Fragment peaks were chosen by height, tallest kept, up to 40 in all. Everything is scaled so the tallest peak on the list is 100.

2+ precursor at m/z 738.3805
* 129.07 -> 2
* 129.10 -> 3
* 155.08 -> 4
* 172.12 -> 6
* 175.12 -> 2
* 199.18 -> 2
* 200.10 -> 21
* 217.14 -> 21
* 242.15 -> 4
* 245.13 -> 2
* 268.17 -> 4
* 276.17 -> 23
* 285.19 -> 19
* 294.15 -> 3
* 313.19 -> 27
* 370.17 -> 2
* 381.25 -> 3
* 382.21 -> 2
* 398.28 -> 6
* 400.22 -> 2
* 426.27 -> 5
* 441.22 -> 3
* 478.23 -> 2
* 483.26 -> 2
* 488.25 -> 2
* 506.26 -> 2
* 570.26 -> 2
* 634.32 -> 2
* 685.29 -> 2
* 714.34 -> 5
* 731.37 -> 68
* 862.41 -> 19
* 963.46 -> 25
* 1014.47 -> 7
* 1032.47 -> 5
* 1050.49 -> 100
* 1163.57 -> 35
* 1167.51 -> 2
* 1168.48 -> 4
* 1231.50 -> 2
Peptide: AGALISTMPGVSDTR
Conf.: high
Mass error: +1.0 ppm; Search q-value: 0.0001; Precursor neutral mass: 1474.746 Da; Residues whose order the peaks leave open: A1-G2, G10-V11, S12-D13
Labelled peaks: 129.07 [b2], 155.08 [internal PG], 175.12 [y1], 200.10 [b3], 242.15 [internal GAL], 276.17 [y2], 285.19 [a4], 313.19 [b4], 398.28 [a5], 426.27 [b5], 478.23 [y4], 634.32 [y6], 714.34 [y7-NH3], 731.37 [y7], 862.41 [y8], 963.46 [y9], 1032.47 [y10-H2O], 1050.49 [y10], 1163.57 [y11]

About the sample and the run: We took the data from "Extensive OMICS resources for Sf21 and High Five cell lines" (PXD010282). Organisms in this study: Spodoptera frugiperda and Trichoplusia ni. Sample conditions: strain: High Five; material: cells; extract: tryptic peptides, high pH reversed-phase prefractionated; method: MaxQuant Andromeda peak list, HCD FTMS. The proteins underwent trypsin digestion. Fragment m/z values are singly charged equivalents where a charge could be assigned, and as recorded otherwise.